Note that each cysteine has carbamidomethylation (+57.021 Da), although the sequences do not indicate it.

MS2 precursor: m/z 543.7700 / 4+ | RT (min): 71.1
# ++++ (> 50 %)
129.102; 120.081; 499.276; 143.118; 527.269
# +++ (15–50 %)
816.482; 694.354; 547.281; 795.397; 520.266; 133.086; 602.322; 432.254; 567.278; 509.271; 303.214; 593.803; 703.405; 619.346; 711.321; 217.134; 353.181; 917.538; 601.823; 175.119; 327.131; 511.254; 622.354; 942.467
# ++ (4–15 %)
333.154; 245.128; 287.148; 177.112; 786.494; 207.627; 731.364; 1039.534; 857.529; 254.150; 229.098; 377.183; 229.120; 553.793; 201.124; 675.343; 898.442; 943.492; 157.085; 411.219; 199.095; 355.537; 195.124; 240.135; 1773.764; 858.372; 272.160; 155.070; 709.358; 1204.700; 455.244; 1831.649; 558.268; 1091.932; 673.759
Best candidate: CIKPN[Ammonia-loss]DFKFPFTFDEKR, 70%
Precursor neutral mass: 2171.051 Da
Identified fragments: 120.081 imm(F), 175.119 y1, 207.627 y3-H2O^2, 303.214 y2, 432.254 y3, 499.276 b4, 511.254 y8-H2O^2, 520.266 y8^2, 547.281 y4, 558.268 b9-H2O^2, 567.278 b9^2, 593.803 y9^2, 694.354 y5, 711.321 b6, 795.397 y6, 858.372 b7, 942.467 y7, 1039.534 y8

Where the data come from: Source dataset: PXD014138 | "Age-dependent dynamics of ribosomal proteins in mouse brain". organism=Mus musculus. Sample details: strain: CD-1 IGS. enzyme=trypsin. Recorded on Orbitrap Fusion.